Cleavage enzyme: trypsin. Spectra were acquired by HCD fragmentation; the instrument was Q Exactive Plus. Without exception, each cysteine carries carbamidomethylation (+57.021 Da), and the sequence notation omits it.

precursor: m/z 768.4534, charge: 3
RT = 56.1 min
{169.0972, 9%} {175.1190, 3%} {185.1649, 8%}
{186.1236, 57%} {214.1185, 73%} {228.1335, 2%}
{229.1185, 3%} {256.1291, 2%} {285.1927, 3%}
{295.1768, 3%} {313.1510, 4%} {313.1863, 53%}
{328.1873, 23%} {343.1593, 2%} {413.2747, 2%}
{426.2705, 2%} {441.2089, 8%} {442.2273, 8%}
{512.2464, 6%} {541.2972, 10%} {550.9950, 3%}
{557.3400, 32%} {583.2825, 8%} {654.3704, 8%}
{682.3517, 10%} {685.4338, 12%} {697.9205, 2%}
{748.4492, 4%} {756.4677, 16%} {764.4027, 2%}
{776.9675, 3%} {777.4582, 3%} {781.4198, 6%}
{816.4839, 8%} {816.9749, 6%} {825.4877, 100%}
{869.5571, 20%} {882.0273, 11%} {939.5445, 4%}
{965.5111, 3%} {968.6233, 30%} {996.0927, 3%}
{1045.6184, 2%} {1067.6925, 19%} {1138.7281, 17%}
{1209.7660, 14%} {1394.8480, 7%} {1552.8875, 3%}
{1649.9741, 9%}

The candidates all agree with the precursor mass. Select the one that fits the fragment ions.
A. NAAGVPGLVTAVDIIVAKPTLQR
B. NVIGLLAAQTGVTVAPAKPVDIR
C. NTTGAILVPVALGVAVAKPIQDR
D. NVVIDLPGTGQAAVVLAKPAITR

Best fit: D
Matched b and y fragment ions: 2 for A, 3 for B, 1 for C and 23 for D.

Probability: 99%
Peak assignments:
int. PA	169.0972
y1	175.1190
a2	186.1236
b2	214.1185
int. ID	229.1185
int. PGT	256.1291
a3	285.1927
b3-18	295.1768
int. PGTG	313.1510
b3	313.1863
int. VID	328.1873
b4	426.2705
int. PGTGQ	441.2089
int. PGTGQA	512.2464
b5	541.2972
y5	557.3400
y6	685.4338
y14^2	697.9205
y15^2	748.4492
y7	756.4677
y16^2	776.9675
y17-18^2	816.4839
y17-17^2	816.9749
y17^2	825.4877
y8	869.5571
y18^2	882.0273
y19^2	939.5445
y9	968.6233
y20^2	996.0927
y21^2	1045.6184
y10	1067.6925
y11	1138.7281
y12	1209.7660
y14	1394.8480
y17	1649.9741